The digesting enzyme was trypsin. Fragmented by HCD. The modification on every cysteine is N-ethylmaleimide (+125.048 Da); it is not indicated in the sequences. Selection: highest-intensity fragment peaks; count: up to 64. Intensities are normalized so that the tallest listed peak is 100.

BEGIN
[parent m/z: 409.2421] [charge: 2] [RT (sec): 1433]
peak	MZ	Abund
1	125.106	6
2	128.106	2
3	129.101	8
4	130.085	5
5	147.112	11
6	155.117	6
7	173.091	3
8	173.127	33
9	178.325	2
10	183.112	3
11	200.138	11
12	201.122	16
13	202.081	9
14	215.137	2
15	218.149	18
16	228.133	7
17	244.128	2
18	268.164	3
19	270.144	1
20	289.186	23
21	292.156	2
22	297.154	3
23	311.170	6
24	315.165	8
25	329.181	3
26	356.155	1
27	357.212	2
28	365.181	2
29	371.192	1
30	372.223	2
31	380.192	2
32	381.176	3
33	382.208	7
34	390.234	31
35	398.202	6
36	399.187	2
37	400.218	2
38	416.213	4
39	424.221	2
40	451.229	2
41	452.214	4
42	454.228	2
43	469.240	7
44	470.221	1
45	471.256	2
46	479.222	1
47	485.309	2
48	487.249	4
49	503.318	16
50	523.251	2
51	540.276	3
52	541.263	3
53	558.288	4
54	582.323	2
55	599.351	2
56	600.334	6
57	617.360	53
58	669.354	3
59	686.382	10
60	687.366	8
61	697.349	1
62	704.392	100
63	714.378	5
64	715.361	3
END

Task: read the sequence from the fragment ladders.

The precursor is at m/z 409.2421, its charge is 2+, and its neutral mass is 816.470 Da.

Beginning at water plus a proton (19.018), read the y ions from the C-terminus:
y1 147.112: +128.094 = K
y2 218.149: +71.037 = A
y3 289.186: +71.037 = A
y4 390.234: +101.048 = T
y5 503.318: +113.084 = L/I
y6 617.360: +114.042 = N
y7 704.392: +87.032 = S
Mass difference, last y ion to MH+: 113.08 = L/I

Here is the b series, read from the N-terminus and starting from a proton (1.007):
b2 201.122: +200.115 = a gap consistent with L/I + S, or T + V
b3 315.165: +114.043 = N
b 600.334: +285.169 = a gap (residues unknown)
The last b ion falls 199.13 short of MH+ minus water, which corresponds to a gap consistent with A + K

Match: LSNLTAAK, calculated mass 816.471 Da. Note that the steps do not separate L from I.

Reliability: 0.99
Peak identities: 129.101 is y1-H2O+ | 130.085 is y1-NH3+ | 147.112 is y1+ | 173.091 is internal TA | 173.127 is a2+ | 183.112 is b2-H2O+ | 200.138 is y2-H2O+ | 201.122 is b2+ | 202.081 is internal SN | 215.137 is internal LT | 218.149 is y2+ | 228.133 is internal NL | 244.128 is internal TAA | 289.186 is y3+ | 297.154 is b3-H2O+ | 311.170 is internal NLT-H2O | 315.165 is b3+ | 329.181 is internal NLT | 357.212 is internal LTAA | 372.223 is y4-H2O+ | 390.234 is y4+ | 400.218 is internal NLTA | 416.213 is internal SNLT | 485.309 is y5-H2O+ | 503.318 is y5+ | 582.323 is b6-H2O+ | 599.351 is y6-H2O+ | 600.334 is b6+ | 617.360 is y6+ | 686.382 is y7-H2O+ | 687.366 is y7-NH3+ | 704.392 is y7+